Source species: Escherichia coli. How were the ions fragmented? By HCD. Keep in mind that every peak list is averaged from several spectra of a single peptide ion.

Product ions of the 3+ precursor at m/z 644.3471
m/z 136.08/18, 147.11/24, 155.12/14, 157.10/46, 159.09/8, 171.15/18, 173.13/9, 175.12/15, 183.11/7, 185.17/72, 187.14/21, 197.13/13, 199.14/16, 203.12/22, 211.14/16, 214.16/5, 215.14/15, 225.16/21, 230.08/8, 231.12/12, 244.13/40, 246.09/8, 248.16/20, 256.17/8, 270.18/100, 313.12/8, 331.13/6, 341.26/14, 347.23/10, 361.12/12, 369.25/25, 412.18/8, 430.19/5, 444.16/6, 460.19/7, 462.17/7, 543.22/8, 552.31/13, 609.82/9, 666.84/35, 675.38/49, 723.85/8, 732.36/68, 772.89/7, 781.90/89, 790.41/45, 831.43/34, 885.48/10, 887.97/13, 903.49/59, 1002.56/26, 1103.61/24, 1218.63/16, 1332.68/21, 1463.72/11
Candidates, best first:
1. GVLVVMNDTVLDGRDVTK, probability 0.99
PTMs: none | Elemental formula: C82H143N23O28S | Calculated monoisotopic mass: 1930.0194 Da | Share of listed intensity explained: 75% | Protein match: L-asparaginase 2 (ansB, P00805) | Location: 167-184 | Organism: Escherichia coli | Stretches of unproven order: G1-V2, G13-D15
Fragment ions:
m/z 136.08/18 (?), 147.11/24 (y1), 155.12/14 (?), 157.10/46 (b2), 159.09/8 (?), 171.15/18 (internal VV-CO), 173.13/9 (?), 175.12/15 (?), 183.11/7 (?), 185.17/72 (?), 187.14/21 (?), 197.13/13 (?), 199.14/16 (internal VV), 203.12/22 (internal VM-CO), 211.14/16 (?), 214.16/5 (?), 215.14/15 (?), 225.16/21 (?), 230.08/8 (internal ND), 231.12/12 (internal VM), 244.13/40 (?), 246.09/8 (internal MN), 248.16/20 (y2), 256.17/8 (?), 270.18/100 (b3), 313.12/8 (internal NDT-H2O), 331.13/6 (internal NDT), 341.26/14 (a4), 347.23/10 (y3), 361.12/12 (internal MND), 369.25/25 (b4), 412.18/8 (?), 430.19/5 (internal NDTV), 444.16/6 (?), 460.19/7 (internal VMND), 462.17/7 (internal MNDT), 543.22/8 (?), 552.31/13 (y10^2+), 609.82/9 (y11^2+), 666.84/35 (y12^2+), 675.38/49 (y6), 723.85/8 (y13-NH3^2+), 732.36/68 (y13^2+), 772.89/7 (y14-H2O^2+), 781.90/89 (y14^2+), 790.41/45 (y7), 831.43/34 (y15^2+), 885.48/10 (y8-H2O), 887.97/13 (y16^2+), 903.49/59 (y8), 1002.56/26 (y9), 1103.61/24 (y10), 1218.63/16 (y11), 1332.68/21 (y12), 1463.72/11 (y13)